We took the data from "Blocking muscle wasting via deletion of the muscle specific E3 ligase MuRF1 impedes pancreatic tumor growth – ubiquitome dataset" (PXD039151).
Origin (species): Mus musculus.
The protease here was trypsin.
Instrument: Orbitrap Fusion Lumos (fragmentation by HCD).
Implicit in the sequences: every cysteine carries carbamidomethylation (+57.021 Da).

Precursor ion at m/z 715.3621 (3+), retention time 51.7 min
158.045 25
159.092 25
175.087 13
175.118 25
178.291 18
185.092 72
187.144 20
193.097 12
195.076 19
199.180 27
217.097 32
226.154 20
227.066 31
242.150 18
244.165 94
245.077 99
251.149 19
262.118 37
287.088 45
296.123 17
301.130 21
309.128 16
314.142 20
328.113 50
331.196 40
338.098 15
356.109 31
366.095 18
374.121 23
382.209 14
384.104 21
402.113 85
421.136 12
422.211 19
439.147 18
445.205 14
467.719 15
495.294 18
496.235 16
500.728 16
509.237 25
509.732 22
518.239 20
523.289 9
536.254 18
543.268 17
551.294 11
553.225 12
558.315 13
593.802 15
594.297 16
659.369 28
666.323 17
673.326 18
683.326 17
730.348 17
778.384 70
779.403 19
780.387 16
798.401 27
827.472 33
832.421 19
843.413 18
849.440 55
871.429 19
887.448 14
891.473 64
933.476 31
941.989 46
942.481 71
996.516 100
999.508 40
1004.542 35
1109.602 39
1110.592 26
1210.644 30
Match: FNGGGHINHTIFW[+3.9949]TNLSPK (prob. 90%)
Modified residues: oxidation to kynurenine on W13
Formula: C98H142N28O27
Explained intensity: 34%
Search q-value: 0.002
Protein match: Superoxide dismutase [Mn], mitochondrial (Sod2, P09671)
Taxon: Mus musculus
Neutral mass: 2143.064 Da
Explained peaks: 159.092 [imm W]; 226.154 [y2-H2O+]; 244.165 [y2+]; 262.118 [b2+]; 301.130 [b3-H2O+]; 309.128 [internal GGGH]; 331.196 [y3+]; 422.211 [internal GHIN]; 467.719 [b9++]; 509.237 [b10-H2O++]; 509.732 [b10-NH3++]; 518.239 [b10++]; 558.315 [y5+]; 659.369 [y6+]; 683.326 [b7+]; 779.403 [y13-NH3++]; 832.421 [y7-NH3+]; 849.440 [y7+]; 933.476 [y17-NH3++]; 941.989 [y17++]; 996.516 [y8+]; 1109.602 [y9+]; 1210.644 [y10+]